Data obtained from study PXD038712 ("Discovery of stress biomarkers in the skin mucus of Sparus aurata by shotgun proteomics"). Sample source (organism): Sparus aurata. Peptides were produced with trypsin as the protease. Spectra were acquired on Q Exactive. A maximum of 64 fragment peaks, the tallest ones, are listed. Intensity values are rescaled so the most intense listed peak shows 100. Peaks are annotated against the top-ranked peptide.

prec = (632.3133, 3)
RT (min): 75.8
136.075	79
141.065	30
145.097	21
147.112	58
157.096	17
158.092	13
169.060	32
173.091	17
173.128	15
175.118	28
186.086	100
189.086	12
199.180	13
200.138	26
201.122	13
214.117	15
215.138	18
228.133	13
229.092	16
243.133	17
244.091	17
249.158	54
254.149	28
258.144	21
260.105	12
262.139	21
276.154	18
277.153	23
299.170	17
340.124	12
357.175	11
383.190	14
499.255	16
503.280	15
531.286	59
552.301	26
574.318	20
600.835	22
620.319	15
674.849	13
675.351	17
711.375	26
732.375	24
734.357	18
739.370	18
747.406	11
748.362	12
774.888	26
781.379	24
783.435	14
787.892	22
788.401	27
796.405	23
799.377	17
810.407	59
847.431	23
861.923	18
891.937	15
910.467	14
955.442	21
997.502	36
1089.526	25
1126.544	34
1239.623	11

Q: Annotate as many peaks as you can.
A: y1 +K 147.112 | y2 +D 262.139 | y4 +LQ 503.280 | y5 +A 574.318 | y6 +H 711.375 | y8 +AQ 910.467 | y9 +S 997.502 | y9++ 499.255 | y10 +E 1126.544 | y11 +L 1239.623 | y11++ 620.319 | y13++ +NN 734.357 | b2 +AN 186.086 | b3 +L 299.170 | b2-NH3 169.060 | a2 158.092 | int(NLE) 357.175

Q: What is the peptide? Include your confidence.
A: ANLENNLESAQHALQDK - 99%

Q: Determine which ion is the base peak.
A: You are looking at b2 at m/z 186.086, which corresponds to the first 2 residues (AN), charge 1+.

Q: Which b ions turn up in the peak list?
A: b2 and b3.

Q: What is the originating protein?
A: Early endosome antigen 1 (EEA1, A0A671X967), residues 652 to 668.

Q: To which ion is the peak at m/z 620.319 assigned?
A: What appears at m/z 620.319 is y11++, namely the last 11 residues (LESAQHALQDK), charge 2+.